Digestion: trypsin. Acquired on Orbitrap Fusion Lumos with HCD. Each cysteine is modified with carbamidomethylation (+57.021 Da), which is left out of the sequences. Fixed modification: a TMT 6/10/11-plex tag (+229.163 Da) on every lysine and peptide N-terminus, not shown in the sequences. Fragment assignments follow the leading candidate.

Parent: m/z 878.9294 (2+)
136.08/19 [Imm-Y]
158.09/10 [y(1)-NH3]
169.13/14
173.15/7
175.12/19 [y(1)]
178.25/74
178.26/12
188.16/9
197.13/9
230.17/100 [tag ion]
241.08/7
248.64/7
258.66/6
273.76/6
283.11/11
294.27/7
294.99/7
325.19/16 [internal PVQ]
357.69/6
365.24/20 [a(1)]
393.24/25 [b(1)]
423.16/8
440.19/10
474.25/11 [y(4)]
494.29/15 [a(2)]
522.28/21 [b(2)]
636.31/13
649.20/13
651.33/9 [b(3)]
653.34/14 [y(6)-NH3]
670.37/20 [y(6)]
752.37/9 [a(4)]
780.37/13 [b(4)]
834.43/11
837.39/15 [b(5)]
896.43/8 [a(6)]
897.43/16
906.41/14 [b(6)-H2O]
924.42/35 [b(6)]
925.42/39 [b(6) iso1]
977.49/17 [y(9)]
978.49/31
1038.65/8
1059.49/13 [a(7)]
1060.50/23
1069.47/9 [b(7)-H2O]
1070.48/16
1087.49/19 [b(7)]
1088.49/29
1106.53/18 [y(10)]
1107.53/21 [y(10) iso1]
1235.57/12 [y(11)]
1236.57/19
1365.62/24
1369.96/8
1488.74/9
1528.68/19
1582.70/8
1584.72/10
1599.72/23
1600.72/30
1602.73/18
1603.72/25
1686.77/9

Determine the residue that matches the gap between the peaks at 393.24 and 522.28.
For a gap of 129.04, the match is glutamate (E), with residue mass 129.04.

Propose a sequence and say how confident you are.
YEEEGSYPVQGNR
Estimated probability: 0.99
Other candidates: -

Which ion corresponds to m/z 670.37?
m/z 670.37 is identified as y(6), representing the last 6 residues (PVQGNR), charge 1+.

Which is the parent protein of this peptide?
Putative gluconeogenesis factor (Dhaf_4721, B8FXW5), residues 382 to 394.